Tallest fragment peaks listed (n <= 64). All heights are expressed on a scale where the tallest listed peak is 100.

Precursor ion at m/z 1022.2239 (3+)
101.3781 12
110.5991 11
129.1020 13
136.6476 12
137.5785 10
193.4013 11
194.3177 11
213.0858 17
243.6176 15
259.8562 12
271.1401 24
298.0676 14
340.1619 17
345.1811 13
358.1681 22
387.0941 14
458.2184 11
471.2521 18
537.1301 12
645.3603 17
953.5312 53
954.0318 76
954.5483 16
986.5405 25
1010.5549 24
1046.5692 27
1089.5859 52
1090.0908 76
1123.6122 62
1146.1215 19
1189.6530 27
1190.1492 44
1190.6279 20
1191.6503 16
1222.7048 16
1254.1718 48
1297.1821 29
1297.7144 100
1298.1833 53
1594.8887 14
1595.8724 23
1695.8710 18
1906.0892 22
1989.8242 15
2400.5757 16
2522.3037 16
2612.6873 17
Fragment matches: y21 2+ M+1 (1090.0908) | y18 2+ M+1 (954.0318) | y10 (1123.6122) | y18 2+ (953.5312) | y21 2+ (1089.5859) | y23 2+ M+1 (1190.1492) | y25 2+ (1297.1821) | y23 2+ (1189.6530) | y9 (986.5405) | y19 2+ (1010.5549) | b3 (271.1401) | b4 (358.1681) | y18 (1906.0892) | y22 2+ (1146.1215) | b5 (471.2521) | y6 (645.3603) | b4-H2O (340.1619) | y11 (1222.7048) | y15 (1594.8887) | a2 (129.1020)
Top candidate: GVNSLSQSLSANPLTASTLVHLDLSGNVLR as its M+1 isotope
Conf.: 90%
Theoretical neutral mass: 3062.6360 Da | Intensity explained: 54% | Backbone bonds with an ion: 13 of 29 | From protein: F-actin-uncapping protein LRRC16A (CARMIL1, Q5VZK9) | Taxon: Homo sapiens | Precursor neutral mass: 3063.650 Da (M+1 peak) | Stretches of unproven order: G1-N3, S6-Q7, S10-A11, P13-T15, A16-L19, L22-L24, S25-R30

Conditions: Source species: Homo sapiens. Experimental condition: fraction: 10. Protease used: trypsin. The peptide ions were fragmented by HCD.